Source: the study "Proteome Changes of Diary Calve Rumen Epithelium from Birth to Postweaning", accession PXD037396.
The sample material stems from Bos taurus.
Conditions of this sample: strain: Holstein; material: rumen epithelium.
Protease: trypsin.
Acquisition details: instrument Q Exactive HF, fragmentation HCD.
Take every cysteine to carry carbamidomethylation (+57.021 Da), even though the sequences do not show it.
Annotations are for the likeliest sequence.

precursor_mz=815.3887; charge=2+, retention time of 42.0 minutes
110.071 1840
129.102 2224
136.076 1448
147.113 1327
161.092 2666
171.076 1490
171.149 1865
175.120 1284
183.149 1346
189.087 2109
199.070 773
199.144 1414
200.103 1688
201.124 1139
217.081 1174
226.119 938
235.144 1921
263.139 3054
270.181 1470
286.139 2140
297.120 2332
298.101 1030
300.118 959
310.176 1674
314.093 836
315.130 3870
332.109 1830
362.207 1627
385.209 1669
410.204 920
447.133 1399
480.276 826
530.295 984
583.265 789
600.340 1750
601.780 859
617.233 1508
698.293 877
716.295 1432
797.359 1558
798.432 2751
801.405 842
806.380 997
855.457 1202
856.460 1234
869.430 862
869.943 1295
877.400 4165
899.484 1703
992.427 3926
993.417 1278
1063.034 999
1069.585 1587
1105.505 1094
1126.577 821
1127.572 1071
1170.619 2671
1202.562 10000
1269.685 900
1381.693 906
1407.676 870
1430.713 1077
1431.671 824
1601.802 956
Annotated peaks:
- y1, 175.12
- y7, 877.40
- y8, 992.43
- y9, 1105.51
- y10, 1202.56
- y10^2, 601.78
- b2, 200.10
- b3, 315.13
- b3-18, 297.12
- b3-17, 298.10
- b4-18, 410.20
- prec-18^2, 806.38
- internal IN[Deamidated]G, 286.14
Putative peptide: QADIPIN[Deamidated]GWAVECR
P(correct): 99%
Mods: deamidation on N7 | Calculated monoisotopic mass: 1628.7617 Da | Species: Bos taurus | Order not shown by the fragments: Q1-A2, G8-C13